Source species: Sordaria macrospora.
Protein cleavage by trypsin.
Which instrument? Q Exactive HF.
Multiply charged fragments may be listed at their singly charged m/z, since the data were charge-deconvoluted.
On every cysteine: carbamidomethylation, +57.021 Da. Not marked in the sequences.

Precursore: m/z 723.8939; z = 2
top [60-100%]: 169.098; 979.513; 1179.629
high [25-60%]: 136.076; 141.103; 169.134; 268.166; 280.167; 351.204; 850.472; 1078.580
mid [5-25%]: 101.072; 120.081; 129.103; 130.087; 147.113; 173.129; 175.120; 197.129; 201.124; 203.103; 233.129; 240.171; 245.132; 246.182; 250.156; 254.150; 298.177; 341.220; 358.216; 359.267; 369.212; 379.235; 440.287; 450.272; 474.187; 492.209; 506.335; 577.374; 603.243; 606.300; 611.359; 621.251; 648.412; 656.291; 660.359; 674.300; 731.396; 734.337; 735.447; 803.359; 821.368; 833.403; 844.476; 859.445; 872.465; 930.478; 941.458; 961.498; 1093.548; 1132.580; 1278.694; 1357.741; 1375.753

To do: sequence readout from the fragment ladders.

At charge 2+, a precursor m/z of 723.8939 gives a neutral mass of 1445.773 Da.

y series, C-terminal residue first, counted from water plus a proton (19.018):
y1 147.113: +128.095 = K
y2 246.182: +99.069 = V
y3 359.267: +113.085 = L/I
y4 506.335: +147.068 = F
y5 577.374: +71.039 = A
y6 648.412: +71.038 = A
y7 735.447: +87.035 = S
y8 850.472: +115.025 = D
y9 979.513: +129.041 = E
y10 1078.580: +99.067 = V
y11 1179.629: +101.049 = T
y12 1278.694: +99.065 = V
y13 1375.753: +97.059 = P
From: last y ion; to: whole peptide (MH+); difference: 71.03 = A

b series, read from the N-terminus, beginning at a proton (1.007):
b2 169.098: +168.091 = a gap, perhaps A + P
b3 268.166: +99.068 = V
b4 369.212: +101.046 = T
b(n) 941.458: +572.246 = a gap, not read here

The match is the peptide APVTVEDSAAFIVK. Its calculated mass is 1445.777 Da. The masses do not tell L from I, so that choice is not read from the ladders.

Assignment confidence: almost certain
Marked peaks: 120.081 imm F, 129.103 y1-18, 130.087 y1-17, 141.103 a2, 147.113 y1, 169.098 b2, 169.134 internal PV-28, 173.129 internal VT-28, 197.129 internal PV, 201.124 internal VT, 240.171 a3, 246.182 y2, 250.156 b3-18, 268.166 b3, 280.167 internal PVT-18, 298.177 internal PVT, 341.220 a4, 351.204 b4-18, 359.267 y3, 369.212 b4, 450.272 b5-18, 506.335 y4, 577.374 y5, 648.412 y6, 735.447 y7, 850.472 y8, 941.458 b10, 961.498 y9-18, 979.513 y9, 1078.580 y10, 1179.629 y11, 1278.694 y12, 1357.741 y13-18, 1375.753 y13